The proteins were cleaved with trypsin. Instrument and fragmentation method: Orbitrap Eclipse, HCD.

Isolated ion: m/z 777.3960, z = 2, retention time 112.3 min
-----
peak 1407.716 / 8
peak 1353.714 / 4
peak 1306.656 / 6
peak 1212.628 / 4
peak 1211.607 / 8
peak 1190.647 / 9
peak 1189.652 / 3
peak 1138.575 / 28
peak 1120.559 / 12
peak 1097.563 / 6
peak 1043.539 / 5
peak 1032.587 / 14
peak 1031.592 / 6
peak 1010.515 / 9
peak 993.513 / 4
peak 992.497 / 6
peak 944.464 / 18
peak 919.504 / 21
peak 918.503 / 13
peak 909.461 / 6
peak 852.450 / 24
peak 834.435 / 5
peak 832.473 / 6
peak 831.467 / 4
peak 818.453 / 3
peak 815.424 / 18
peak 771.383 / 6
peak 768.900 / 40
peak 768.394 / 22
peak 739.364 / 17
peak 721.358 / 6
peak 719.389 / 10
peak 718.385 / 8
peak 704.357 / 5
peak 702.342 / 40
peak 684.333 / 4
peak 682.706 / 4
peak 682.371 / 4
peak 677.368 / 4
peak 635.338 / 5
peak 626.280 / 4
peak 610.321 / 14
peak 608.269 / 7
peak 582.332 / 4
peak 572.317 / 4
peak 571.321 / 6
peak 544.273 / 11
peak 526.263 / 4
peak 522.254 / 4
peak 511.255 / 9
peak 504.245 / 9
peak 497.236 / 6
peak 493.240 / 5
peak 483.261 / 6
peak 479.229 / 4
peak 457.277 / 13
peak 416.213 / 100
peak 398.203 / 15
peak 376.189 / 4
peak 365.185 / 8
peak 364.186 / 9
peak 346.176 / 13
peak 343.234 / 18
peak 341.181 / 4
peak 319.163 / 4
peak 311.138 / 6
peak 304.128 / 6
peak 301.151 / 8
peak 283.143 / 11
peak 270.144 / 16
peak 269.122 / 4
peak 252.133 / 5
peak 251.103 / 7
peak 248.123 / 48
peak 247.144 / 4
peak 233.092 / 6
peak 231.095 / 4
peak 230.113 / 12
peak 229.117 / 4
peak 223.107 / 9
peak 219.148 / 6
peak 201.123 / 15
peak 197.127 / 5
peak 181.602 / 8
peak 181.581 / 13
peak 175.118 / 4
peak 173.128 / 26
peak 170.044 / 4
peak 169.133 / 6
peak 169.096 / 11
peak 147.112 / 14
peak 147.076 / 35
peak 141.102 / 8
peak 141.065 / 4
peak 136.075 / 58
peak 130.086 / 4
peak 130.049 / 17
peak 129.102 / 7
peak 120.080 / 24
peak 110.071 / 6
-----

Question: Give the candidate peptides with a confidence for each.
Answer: LSYFVELGTQPATQ (0.99)

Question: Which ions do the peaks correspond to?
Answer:
ion	m/z
imm(F)	120.080
y1-NH3	130.049
imm(Y)	136.075
int. PA-CO	141.102
y1	147.076
int. PA	169.096
a2	173.128
b2	201.123
int. FV-CO	219.148
int. SY-CO	223.107
int. VE	229.117
y2-H2O	230.113
y2-NH3	231.095
int. SY-H2O	233.092
int. FV	247.144
y2	248.123
int. SY	251.103
int. PAT-H2O	252.133
int. PAT	270.144
int. YF-CO	283.143
y3-H2O	301.151
int. YF	311.138
y3	319.163
b3-H2O	346.176
b3	364.186
int. FVE	376.189
y4-H2O	398.203
y4	416.213
a4	483.261
b4-H2O	493.240
int. SYFV	497.236
b4	511.255
y5-H2O	526.263
y5	544.273
b5	610.321
y7-H2O	684.333
y7	702.342
b6-H2O	721.358
b6	739.364
precursor-H2O++	768.394
y8	815.424
b7-H2O	834.435
b7	852.450
b8	909.461
y9	944.464
b9-H2O	992.497
b9	1010.515
y10	1043.539
b10-H2O	1120.559
b10	1138.575
b12	1306.656
b13	1407.716

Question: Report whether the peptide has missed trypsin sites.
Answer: Missed sites: 0.

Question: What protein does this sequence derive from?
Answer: Apolipoprotein A-II (APOA2, P02652), residues 87 to 100.

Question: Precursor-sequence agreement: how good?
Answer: m/z calculated: 777.3959. Resulting error: +0.1 ppm.